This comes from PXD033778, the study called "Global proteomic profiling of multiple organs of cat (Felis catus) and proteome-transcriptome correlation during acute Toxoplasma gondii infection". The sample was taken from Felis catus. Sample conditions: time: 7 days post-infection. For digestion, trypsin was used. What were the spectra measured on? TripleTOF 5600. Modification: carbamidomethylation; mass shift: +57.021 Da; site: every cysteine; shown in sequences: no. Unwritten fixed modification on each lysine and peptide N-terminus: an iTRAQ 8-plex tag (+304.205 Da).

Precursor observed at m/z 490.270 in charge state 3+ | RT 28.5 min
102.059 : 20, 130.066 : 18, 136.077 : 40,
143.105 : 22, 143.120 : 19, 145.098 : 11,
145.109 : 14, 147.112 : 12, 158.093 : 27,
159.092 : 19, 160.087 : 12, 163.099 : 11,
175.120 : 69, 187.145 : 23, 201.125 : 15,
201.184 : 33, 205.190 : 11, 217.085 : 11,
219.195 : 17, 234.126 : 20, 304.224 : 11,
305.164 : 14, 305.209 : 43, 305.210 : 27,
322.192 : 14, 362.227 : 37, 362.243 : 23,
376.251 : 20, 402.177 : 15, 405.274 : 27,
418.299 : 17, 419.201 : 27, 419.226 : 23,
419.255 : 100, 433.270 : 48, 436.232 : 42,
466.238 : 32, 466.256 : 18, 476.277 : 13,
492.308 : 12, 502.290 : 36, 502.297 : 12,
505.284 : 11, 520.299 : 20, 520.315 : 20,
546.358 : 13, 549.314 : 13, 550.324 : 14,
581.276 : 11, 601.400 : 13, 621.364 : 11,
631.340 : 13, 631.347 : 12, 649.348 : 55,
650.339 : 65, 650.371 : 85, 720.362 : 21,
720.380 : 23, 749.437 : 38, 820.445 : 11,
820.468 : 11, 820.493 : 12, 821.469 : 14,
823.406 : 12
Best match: NTEAVTLNFR
Assignment confidence: high, 99%
Modifications: only the fixed ones
Calculated monoisotopic mass: 1467.7988 Da
Backbone bonds with an ion: 9 of 9
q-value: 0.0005
Protein: Cleavage and polyadenylation specific factor 3 (CPSF3, A0ABI7VQP1)
Location: 450-459
Protein's organism: Felis catus
Neutral mass: 1467.788 Da
Residues the ladder does not order: none
Peak labels:
102.059 : 20 (?), 130.066 : 18 (?), 136.077 : 40 (?),
143.105 : 22 (?), 143.120 : 19 (?), 145.098 : 11 (?),
145.109 : 14 (?), 147.112 : 12 (?), 158.093 : 27 (y1-NH3),
159.092 : 19 (?), 160.087 : 12 (?), 163.099 : 11 (?),
175.120 : 69 (y1), 187.145 : 23 (?), 201.125 : 15 (int. VT),
201.184 : 33 (?), 205.190 : 11 (?), 217.085 : 11 (?),
219.195 : 17 (?), 234.126 : 20 (?), 304.224 : 11 (?),
305.164 : 14 (y2-NH3), 305.209 : 43 (?), 305.210 : 27 (?),
322.192 : 14 (y2), 362.227 : 37 (?), 362.243 : 23 (?),
376.251 : 20 (?), 402.177 : 15 (?), 405.274 : 27 (?),
418.299 : 17 (?), 419.201 : 27 (y3-NH3), 419.226 : 23 (?),
419.255 : 100 (b1), 433.270 : 48 (?), 436.232 : 42 (y3),
466.238 : 32 (?), 466.256 : 18 (y8-H2O++), 476.277 : 13 (?),
492.308 : 12 (a2), 502.290 : 36 (b2-H2O), 502.297 : 12 (?),
505.284 : 11 (?), 520.299 : 20 (b2), 520.315 : 20 (?),
546.358 : 13 (?), 549.314 : 13 (y4), 550.324 : 14 (?),
581.276 : 11 (?), 601.400 : 13 (?), 621.364 : 11 (?),
631.340 : 13 (b3-H2O), 631.347 : 12 (?), 649.348 : 55 (b3),
650.339 : 65 (?), 650.371 : 85 (y5), 720.362 : 21 (?),
720.380 : 23 (b4), 749.437 : 38 (y6), 820.445 : 11 (?),
820.468 : 11 (y7), 820.493 : 12 (?), 821.469 : 14 (?),
823.406 : 12 (?)